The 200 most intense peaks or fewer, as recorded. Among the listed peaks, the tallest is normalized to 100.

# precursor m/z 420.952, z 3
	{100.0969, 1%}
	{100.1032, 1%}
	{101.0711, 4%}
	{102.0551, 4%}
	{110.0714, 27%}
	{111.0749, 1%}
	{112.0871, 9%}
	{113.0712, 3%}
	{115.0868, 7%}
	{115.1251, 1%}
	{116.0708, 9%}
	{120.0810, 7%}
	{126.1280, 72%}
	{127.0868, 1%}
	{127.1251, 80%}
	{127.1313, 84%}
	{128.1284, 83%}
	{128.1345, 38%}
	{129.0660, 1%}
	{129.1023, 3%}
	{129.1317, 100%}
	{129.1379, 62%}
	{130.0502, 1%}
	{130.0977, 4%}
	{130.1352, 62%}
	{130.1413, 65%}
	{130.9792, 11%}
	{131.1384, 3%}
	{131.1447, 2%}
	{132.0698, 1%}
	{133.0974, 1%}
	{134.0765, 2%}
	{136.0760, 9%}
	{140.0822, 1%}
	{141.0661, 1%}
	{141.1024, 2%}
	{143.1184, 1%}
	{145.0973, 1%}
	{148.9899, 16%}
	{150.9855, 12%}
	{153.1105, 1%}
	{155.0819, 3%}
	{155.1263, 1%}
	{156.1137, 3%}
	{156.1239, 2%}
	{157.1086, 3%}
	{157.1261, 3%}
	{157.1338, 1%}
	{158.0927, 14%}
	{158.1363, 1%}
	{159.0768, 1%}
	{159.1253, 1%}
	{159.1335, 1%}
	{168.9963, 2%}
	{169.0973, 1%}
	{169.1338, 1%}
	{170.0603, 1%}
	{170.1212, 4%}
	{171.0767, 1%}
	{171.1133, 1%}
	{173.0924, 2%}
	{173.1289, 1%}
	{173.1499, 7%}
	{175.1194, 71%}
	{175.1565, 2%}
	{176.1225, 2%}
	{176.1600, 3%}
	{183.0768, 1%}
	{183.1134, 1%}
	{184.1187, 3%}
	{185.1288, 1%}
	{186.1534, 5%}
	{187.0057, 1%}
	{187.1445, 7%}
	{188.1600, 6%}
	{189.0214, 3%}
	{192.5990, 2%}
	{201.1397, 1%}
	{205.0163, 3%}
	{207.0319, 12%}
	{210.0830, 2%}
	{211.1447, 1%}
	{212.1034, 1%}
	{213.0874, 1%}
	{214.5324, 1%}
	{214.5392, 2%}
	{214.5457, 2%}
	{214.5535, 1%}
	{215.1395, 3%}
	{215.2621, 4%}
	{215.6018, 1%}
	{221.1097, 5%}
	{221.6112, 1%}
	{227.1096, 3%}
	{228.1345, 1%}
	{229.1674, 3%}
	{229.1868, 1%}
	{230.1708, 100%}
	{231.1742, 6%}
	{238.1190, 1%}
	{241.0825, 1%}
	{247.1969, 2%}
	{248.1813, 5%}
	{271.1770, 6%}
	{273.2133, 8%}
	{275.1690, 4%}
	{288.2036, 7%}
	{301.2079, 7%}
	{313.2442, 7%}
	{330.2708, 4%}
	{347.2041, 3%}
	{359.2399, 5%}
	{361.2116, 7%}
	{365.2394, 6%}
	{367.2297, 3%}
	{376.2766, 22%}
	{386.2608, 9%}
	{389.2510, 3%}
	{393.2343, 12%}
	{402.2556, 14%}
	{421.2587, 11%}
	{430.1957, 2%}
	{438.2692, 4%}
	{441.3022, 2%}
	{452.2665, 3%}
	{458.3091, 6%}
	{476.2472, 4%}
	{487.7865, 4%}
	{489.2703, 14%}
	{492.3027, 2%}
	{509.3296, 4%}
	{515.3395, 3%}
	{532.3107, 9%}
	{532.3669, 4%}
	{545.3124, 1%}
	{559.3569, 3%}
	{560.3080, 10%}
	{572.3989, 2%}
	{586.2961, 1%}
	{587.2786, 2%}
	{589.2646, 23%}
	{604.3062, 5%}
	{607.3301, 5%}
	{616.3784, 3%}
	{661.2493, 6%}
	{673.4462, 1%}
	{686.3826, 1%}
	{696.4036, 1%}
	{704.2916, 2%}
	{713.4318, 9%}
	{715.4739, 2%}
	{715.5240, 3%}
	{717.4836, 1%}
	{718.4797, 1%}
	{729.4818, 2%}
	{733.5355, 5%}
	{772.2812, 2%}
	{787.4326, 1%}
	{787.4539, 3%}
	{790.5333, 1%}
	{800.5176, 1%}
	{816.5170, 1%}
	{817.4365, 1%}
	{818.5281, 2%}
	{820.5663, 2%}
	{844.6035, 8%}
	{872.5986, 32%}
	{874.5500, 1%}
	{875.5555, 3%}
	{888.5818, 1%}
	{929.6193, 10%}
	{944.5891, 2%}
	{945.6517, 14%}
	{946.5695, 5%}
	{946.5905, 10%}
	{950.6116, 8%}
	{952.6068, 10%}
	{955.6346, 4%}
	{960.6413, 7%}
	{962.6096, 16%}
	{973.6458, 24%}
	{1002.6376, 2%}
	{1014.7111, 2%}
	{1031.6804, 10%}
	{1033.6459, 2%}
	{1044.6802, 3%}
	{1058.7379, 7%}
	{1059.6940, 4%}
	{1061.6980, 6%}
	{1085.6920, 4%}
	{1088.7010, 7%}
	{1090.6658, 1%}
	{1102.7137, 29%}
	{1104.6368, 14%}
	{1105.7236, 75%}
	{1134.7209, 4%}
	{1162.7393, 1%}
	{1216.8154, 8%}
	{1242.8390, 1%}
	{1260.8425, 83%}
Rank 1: (+229.16)-ATLK(+229.16)TIR
Estimated confidence: 99%
Formula: C51[13C]8H107N13[15N]2O14; Bonds covered: 6 of 6; Protein's organism: Homo sapiens; Precursor neutral mass: 1259.834 Da
Ions assigned:
175.1194: y1
288.2036: y2
389.2510: y3
960.6413: y6
301.2079: b1
402.2556: b2
515.3395: b3
872.5986: b4
973.6458: b5
157.1086: y1-18
158.0927: y1-17
271.1770: y2-17
729.4818: y4-17
955.6346: b5-18
273.2133: a1
844.6035: a4
945.6517: a5
1260.8425: parent
112.0871: R-17 immonium
230.1708: intact tag
126.1280: reporter ion
127.1251: reporter ion
127.1313: reporter ion
128.1284: reporter ion
128.1345: reporter ion
129.1317: reporter ion
129.1379: reporter ion
130.1352: reporter ion
130.1413: reporter ion
131.1384: reporter ion
131.1447: reporter ion
176.1225: y1 M+1
231.1742: intact tag M+1

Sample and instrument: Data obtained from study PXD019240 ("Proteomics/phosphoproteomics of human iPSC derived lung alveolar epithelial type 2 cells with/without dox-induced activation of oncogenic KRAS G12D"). The sample under study is from Homo sapiens. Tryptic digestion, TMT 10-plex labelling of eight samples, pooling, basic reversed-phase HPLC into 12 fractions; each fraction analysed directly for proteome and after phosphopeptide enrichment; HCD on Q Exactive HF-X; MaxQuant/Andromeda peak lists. The peptides come from proteins digested with trypsin. MS instrument: Q Exactive HF-X. Processing: isotope clusters collapsed and converted to charge 1; other peaks left as measured.